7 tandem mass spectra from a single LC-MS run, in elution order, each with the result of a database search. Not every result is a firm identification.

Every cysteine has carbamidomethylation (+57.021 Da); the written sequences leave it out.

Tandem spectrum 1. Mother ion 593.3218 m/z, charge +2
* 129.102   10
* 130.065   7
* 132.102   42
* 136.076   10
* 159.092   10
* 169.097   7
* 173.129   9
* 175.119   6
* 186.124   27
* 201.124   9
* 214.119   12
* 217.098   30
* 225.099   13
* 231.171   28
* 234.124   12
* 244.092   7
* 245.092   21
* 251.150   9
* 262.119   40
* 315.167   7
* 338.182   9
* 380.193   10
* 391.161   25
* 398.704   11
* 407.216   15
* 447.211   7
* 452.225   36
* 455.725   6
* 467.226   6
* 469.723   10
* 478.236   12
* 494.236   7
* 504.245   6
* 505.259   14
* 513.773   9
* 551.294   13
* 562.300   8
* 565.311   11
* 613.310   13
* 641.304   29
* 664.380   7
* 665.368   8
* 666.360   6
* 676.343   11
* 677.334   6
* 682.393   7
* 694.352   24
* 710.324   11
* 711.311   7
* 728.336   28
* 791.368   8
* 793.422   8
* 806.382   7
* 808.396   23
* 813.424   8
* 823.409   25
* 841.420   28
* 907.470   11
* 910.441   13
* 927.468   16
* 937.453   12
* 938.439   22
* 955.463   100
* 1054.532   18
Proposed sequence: FNEIHSLNVL
How sure: high, 99%
Mass error: +8.5 ppm
Bond coverage: 8 of 9
Precursor neutral mass: 1184.629 Da
Fragment assignments:
* 129.102   10 = ?
* 130.065   7 = ?
* 132.102   42 = y1
* 136.076   10 = ?
* 159.092   10 = ?
* 169.097   7 = ?
* 173.129   9 = internal-SL-CO
* 175.119   6 = ?
* 186.124   27 = internal-NV-CO
* 201.124   9 = internal-SL
* 214.119   12 = internal-NV
* 217.098   30 = ?
* 225.099   13 = internal-HS
* 231.171   28 = y2
* 234.124   12 = a2
* 244.092   7 = internal-NE
* 245.092   21 = b2-NH3
* 251.150   9 = internal-IH
* 262.119   40 = b2
* 315.167   7 = internal-SLN
* 338.182   9 = internal-IHS
* 380.193   10 = internal-EIH
* 391.161   25 = b3
* 398.704   11 = ?
* 407.216   15 = ?
* 447.211   7 = ?
* 452.225   36 = internal-HSLN
* 455.725   6 = ?
* 467.226   6 = internal-EIHS
* 469.723   10 = b8-NH3 2+
* 478.236   12 = b8 2+
* 494.236   7 = internal-NEIH
* 504.245   6 = b4
* 505.259   14 = ?
* 513.773   9 = ?
* 551.294   13 = ?
* 562.300   8 = ?
* 565.311   11 = ?
* 613.310   13 = a5
* 641.304   29 = b5
* 664.380   7 = y6-H2O
* 665.368   8 = y6-NH3
* 666.360   6 = ?
* 676.343   11 = ?
* 677.334   6 = ?
* 682.393   7 = y6
* 694.352   24 = ?
* 710.324   11 = b6-H2O
* 711.311   7 = b6-NH3
* 728.336   28 = b6
* 791.368   8 = ?
* 793.422   8 = ?
* 806.382   7 = ?
* 808.396   23 = ?
* 813.424   8 = a7
* 823.409   25 = b7-H2O
* 841.420   28 = b7
* 907.470   11 = ?
* 910.441   13 = ?
* 927.468   16 = a8
* 937.453   12 = b8-H2O
* 938.439   22 = b8-NH3
* 955.463   100 = b8
* 1054.532   18 = b9

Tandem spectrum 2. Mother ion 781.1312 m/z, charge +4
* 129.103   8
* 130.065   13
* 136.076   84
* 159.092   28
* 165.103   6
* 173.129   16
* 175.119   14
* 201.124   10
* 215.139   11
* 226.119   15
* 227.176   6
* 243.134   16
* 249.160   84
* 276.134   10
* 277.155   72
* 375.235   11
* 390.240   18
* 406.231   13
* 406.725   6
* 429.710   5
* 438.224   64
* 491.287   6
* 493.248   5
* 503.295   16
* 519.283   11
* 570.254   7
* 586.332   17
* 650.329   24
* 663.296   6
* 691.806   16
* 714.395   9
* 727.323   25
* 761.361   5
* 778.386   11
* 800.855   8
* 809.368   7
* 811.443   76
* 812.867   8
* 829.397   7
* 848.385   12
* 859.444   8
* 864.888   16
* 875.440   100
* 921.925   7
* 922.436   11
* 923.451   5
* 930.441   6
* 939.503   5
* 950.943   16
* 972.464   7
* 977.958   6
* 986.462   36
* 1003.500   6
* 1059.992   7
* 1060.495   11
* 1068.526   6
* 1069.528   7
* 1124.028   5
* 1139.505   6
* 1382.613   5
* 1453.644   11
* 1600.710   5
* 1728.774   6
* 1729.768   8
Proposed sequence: YLLEPGDFRHWNEWGAFQPQM[+15.9949]QSLR
How sure: high, 99%
Mass error: +9.4 ppm
Bond coverage: 14 of 24
Precursor neutral mass: 3120.496 Da
Fragment assignments:
* 129.103   8 = ?
* 130.065   13 = ?
* 136.076   84 = immonium Y
* 159.092   28 = immonium W
* 165.103   6 = ?
* 173.129   16 = internal-SL-CO
* 175.119   14 = y1
* 201.124   10 = internal-SL
* 215.139   11 = internal-LE-CO
* 226.119   15 = internal-QP
* 227.176   6 = internal-LL
* 243.134   16 = internal-LE
* 249.160   84 = a2
* 276.134   10 = internal-FQ
* 277.155   72 = b2
* 375.235   11 = y3
* 390.240   18 = b3
* 406.231   13 = ?
* 406.725   6 = ?
* 429.710   5 = y7-NH3 2+
* 438.224   64 = y7 2+
* 491.287   6 = a4
* 493.248   5 = y8-H2O 2+
* 503.295   16 = y4
* 519.283   11 = b4
* 570.254   7 = ?
* 586.332   17 = y5-CH4SO
* 650.329   24 = y5
* 663.296   6 = ?
* 691.806   16 = ?
* 714.395   9 = y6-CH4SO
* 727.323   25 = ?
* 761.361   5 = y6-NH3
* 778.386   11 = y6
* 800.855   8 = ?
* 809.368   7 = ?
* 811.443   76 = y7-CH4SO
* 812.867   8 = ?
* 829.397   7 = b13 2+
* 848.385   12 = ?
* 859.444   8 = ?
* 864.888   16 = ?
* 875.440   100 = y7
* 921.925   7 = ?
* 922.436   11 = b14 2+
* 923.451   5 = ?
* 930.441   6 = ?
* 939.503   5 = y8-CH4SO
* 950.943   16 = b15 2+
* 972.464   7 = ?
* 977.958   6 = ?
* 986.462   36 = b16 2+
* 1003.500   6 = y8
* 1059.992   7 = b17 2+
* 1060.495   11 = b17 2+ isotope
* 1068.526   6 = ?
* 1069.528   7 = ?
* 1124.028   5 = b18 2+
* 1139.505   6 = ?
* 1382.613   5 = ?
* 1453.644   11 = ?
* 1600.710   5 = ?
* 1728.774   6 = ?
* 1729.768   8 = ?

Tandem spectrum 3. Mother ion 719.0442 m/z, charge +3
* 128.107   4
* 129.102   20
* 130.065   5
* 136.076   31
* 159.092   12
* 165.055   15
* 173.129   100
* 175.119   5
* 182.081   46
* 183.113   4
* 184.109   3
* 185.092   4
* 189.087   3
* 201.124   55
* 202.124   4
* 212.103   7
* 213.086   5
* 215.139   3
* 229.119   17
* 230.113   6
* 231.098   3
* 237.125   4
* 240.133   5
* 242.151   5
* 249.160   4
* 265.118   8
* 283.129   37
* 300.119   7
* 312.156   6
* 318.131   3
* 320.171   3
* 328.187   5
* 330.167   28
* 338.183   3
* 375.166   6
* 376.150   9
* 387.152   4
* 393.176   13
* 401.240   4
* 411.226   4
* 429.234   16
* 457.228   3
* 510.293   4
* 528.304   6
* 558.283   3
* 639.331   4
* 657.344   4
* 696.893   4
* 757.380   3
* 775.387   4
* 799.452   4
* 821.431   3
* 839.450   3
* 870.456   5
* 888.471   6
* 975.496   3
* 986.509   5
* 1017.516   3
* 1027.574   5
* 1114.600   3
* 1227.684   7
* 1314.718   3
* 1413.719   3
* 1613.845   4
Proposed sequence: TVEVVESIEKISTESIQTY
How sure: high, 99%
Mass error: +7.6 ppm
Bond coverage: 11 of 18
Precursor neutral mass: 2154.111 Da
Fragment assignments:
* 128.107   4 = ?
* 129.102   20 = ?
* 130.065   5 = ?
* 136.076   31 = immonium Y
* 159.092   12 = ?
* 165.055   15 = ?
* 173.129   100 = a2
* 175.119   5 = ?
* 182.081   46 = y1
* 183.113   4 = b2-H2O
* 184.109   3 = ?
* 185.092   4 = ?
* 189.087   3 = internal-ST
* 201.124   55 = b2
* 202.124   4 = ?
* 212.103   7 = internal-QT-H2O
* 213.086   5 = internal-TE-H2O
* 215.139   3 = ?
* 229.119   17 = internal-VE
* 230.113   6 = internal-QT
* 231.098   3 = internal-TE
* 237.125   4 = ?
* 240.133   5 = ?
* 242.151   5 = internal-IQ
* 249.160   4 = ?
* 265.118   8 = y2-H2O
* 283.129   37 = y2
* 300.119   7 = internal-STE-H2O
* 312.156   6 = b3-H2O
* 318.131   3 = internal-STE
* 320.171   3 = ?
* 328.187   5 = internal-VEV
* 330.167   28 = b3
* 338.183   3 = ?
* 375.166   6 = ?
* 376.150   9 = ?
* 387.152   4 = ?
* 393.176   13 = y3-H2O
* 401.240   4 = a4
* 411.226   4 = b4-H2O
* 429.234   16 = b4
* 457.228   3 = internal-EVVE
* 510.293   4 = b5-H2O
* 528.304   6 = b5
* 558.283   3 = ?
* 639.331   4 = b6-H2O
* 657.344   4 = b6
* 696.893   4 = ?
* 757.380   3 = ?
* 775.387   4 = ?
* 799.452   4 = ?
* 821.431   3 = ?
* 839.450   3 = b8-H2O
* 870.456   5 = ?
* 888.471   6 = ?
* 975.496   3 = ?
* 986.509   5 = b9
* 1017.516   3 = ?
* 1027.574   5 = ?
* 1114.600   3 = b10
* 1227.684   7 = b11
* 1314.718   3 = b12
* 1413.719   3 = ?
* 1613.845   4 = b15-H2O

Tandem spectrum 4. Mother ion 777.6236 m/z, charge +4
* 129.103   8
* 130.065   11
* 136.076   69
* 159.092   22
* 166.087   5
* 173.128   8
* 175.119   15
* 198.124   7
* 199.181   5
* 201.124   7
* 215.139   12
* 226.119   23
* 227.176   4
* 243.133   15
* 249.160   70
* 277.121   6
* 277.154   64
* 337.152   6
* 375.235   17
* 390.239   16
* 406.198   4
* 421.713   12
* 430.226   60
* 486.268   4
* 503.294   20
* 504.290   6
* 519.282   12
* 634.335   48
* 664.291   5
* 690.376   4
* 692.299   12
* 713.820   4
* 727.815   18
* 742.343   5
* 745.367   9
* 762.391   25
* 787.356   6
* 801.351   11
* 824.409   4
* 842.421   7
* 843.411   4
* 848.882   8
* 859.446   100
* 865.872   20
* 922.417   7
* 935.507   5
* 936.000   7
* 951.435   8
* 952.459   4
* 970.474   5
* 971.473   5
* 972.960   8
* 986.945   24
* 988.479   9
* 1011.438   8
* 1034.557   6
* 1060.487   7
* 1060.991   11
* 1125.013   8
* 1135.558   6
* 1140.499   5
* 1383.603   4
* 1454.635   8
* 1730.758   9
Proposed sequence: unknown
Precursor neutral mass: 3106.465 Da

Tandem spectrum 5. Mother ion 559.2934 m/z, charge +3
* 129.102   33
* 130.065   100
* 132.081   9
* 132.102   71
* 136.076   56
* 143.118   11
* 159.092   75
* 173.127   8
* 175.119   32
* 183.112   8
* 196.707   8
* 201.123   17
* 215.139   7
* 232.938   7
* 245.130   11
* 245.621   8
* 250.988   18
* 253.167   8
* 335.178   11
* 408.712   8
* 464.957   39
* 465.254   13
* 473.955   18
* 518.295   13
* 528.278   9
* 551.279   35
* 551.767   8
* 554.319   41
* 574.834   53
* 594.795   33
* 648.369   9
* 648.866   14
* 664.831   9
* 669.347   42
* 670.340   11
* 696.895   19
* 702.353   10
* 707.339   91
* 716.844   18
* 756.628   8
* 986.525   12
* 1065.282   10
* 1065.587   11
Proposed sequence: IRFHDFLGDSWGIL
How sure: high, 99%
Mass error: +3.9 ppm
Bond coverage: 8 of 13
Precursor neutral mass: 1674.858 Da
Fragment assignments:
* 129.102   33 = ?
* 130.065   100 = ?
* 132.081   9 = ?
* 132.102   71 = y1
* 136.076   56 = ?
* 143.118   11 = ?
* 159.092   75 = immonium W
* 173.127   8 = ?
* 175.119   32 = ?
* 183.112   8 = ?
* 196.707   8 = ?
* 201.123   17 = ?
* 215.139   7 = ?
* 232.938   7 = ?
* 245.130   11 = ?
* 245.621   8 = ?
* 250.988   18 = ?
* 253.167   8 = b2-NH3
* 335.178   11 = b5 2+
* 408.712   8 = b6 2+
* 464.957   39 = ?
* 465.254   13 = b7 2+
* 473.955   18 = ?
* 518.295   13 = ?
* 528.278   9 = ?
* 551.279   35 = b9 2+
* 551.767   8 = ?
* 554.319   41 = b4
* 574.834   53 = ?
* 594.795   33 = b10 2+
* 648.369   9 = ?
* 648.866   14 = ?
* 664.831   9 = ?
* 669.347   42 = b5
* 670.340   11 = ?
* 696.895   19 = ?
* 702.353   10 = ?
* 707.339   91 = b12-H2O 2+
* 716.844   18 = ?
* 756.628   8 = ?
* 986.525   12 = b8
* 1065.282   10 = ?
* 1065.587   11 = ?

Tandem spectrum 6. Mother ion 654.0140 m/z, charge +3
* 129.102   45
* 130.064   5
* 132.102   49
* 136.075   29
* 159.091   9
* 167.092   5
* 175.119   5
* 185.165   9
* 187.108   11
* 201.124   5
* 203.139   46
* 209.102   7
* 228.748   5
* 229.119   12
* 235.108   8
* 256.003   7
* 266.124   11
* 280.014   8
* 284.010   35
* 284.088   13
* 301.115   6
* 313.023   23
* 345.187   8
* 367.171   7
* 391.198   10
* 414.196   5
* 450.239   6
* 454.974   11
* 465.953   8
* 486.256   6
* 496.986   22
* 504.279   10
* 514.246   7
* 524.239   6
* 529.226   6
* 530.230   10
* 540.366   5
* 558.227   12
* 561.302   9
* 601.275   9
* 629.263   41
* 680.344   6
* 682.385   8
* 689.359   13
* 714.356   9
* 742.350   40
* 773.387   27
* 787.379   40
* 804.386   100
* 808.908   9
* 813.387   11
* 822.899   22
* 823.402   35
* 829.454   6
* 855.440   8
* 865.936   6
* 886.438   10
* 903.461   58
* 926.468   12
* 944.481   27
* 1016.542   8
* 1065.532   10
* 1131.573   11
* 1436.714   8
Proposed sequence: KFDLGQDVIDFTGHALAL
How sure: high, 99%
Mass error: +5.1 ppm
Bond coverage: 14 of 17
Precursor neutral mass: 1959.020 Da
Fragment assignments:
* 129.102   45 = ?
* 130.064   5 = ?
* 132.102   49 = y1
* 136.075   29 = ?
* 159.091   9 = ?
* 167.092   5 = ?
* 175.119   5 = ?
* 185.165   9 = ?
* 187.108   11 = ?
* 201.124   5 = internal-DL-CO
* 203.139   46 = y2
* 209.102   7 = internal-HA
* 228.748   5 = ?
* 229.119   12 = internal-DL
* 235.108   8 = ?
* 256.003   7 = ?
* 266.124   11 = internal-GHA
* 280.014   8 = ?
* 284.010   35 = ?
* 284.088   13 = ?
* 301.115   6 = internal-GQD
* 313.023   23 = ?
* 345.187   8 = b6 2+
* 367.171   7 = internal-TGHA
* 391.198   10 = b3
* 414.196   5 = internal-DLGQ
* 450.239   6 = ?
* 454.974   11 = ?
* 465.953   8 = ?
* 486.256   6 = ?
* 496.986   22 = ?
* 504.279   10 = b4
* 514.246   7 = ?
* 524.239   6 = ?
* 529.226   6 = ?
* 530.230   10 = ?
* 540.366   5 = ?
* 558.227   12 = ?
* 561.302   9 = b5
* 601.275   9 = ?
* 629.263   41 = ?
* 680.344   6 = ?
* 682.385   8 = y7
* 689.359   13 = b6
* 714.356   9 = ?
* 742.350   40 = ?
* 773.387   27 = ?
* 787.379   40 = b14 2+
* 804.386   100 = b7
* 808.908   9 = ?
* 813.387   11 = ?
* 822.899   22 = b15 2+
* 823.402   35 = b15 2+ isotope
* 829.454   6 = y8
* 855.440   8 = ?
* 865.936   6 = ?
* 886.438   10 = b8-NH3
* 903.461   58 = b8
* 926.468   12 = y9-H2O
* 944.481   27 = y9
* 1016.542   8 = b9
* 1065.532   10 = ?
* 1131.573   11 = b10
* 1436.714   8 = b13

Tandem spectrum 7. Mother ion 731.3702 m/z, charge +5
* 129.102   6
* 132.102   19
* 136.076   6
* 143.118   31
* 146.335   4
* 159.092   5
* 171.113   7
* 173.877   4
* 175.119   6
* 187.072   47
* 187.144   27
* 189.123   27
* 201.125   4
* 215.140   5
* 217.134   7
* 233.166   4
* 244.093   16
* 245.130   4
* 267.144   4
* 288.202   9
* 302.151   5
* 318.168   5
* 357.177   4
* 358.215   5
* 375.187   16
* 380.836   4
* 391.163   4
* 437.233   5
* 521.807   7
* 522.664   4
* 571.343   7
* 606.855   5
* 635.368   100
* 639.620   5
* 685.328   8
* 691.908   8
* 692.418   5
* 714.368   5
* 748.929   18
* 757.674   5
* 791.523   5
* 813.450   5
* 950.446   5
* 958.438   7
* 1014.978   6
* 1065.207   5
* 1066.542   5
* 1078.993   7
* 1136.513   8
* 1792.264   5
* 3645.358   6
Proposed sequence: GLENTLHDAKHWHDMELQ[+0.9840]NLGAVVGRLEAELR
How sure: medium, 70%
Competing matches: GLEN[+0.9840]TLHDAKHWHDMELQNLGAVVGRLEAELR (very low, 15%); another sequence or form (very low, 15%)
Same sequence; the site is what is uncertain.
Precursor neutral mass: 3651.815 Da
Fragment assignments under the best match:
* 129.102   6 = ?
* 132.102   19 = ?
* 136.076   6 = ?
* 143.118   31 = a2
* 146.335   4 = ?
* 159.092   5 = immonium W
* 171.113   7 = b2
* 173.877   4 = ?
* 175.119   6 = y1
* 187.072   47 = internal-DA
* 187.144   27 = internal-TL-CO
* 189.123   27 = ?
* 201.125   4 = ?
* 215.140   5 = internal-TL
* 217.134   7 = ?
* 233.166   4 = ?
* 244.093   16 = internal-EN
* 245.130   4 = ?
* 267.144   4 = ?
* 288.202   9 = y2
* 302.151   5 = ?
* 318.168   5 = ?
* 357.177   4 = internal-LEN
* 358.215   5 = ?
* 375.187   16 = ?
* 380.836   4 = ?
* 391.163   4 = ?
* 437.233   5 = ?
* 521.807   7 = y9 2+
* 522.664   4 = ?
* 571.343   7 = ?
* 606.855   5 = y11 2+
* 635.368   100 = y12 2+
* 639.620   5 = ?
* 685.328   8 = ?
* 691.908   8 = y13 2+
* 692.418   5 = ?
* 714.368   5 = ?
* 748.929   18 = y14 2+
* 757.674   5 = b19 3+
* 791.523   5 = ?
* 813.450   5 = y15 2+
* 950.446   5 = ?
* 958.438   7 = ?
* 1014.978   6 = ?
* 1065.207   5 = ?
* 1066.542   5 = ?
* 1078.993   7 = b18 2+
* 1136.513   8 = ?
* 1792.264   5 = ?
* 3645.358   6 = ?

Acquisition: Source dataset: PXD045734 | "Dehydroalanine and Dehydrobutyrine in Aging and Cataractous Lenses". The biological material was derived from Homo sapiens. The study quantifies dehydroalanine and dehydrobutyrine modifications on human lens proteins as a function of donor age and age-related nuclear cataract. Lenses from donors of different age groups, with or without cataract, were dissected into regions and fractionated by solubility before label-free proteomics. The sample: material: lens fiber cells; extract: urea-insoluble fraction; lens region: outer nucleus. Protein digestion was performed with trypsin. For these measurements the instrument was Q Exactive and fragmentation was done by HCD.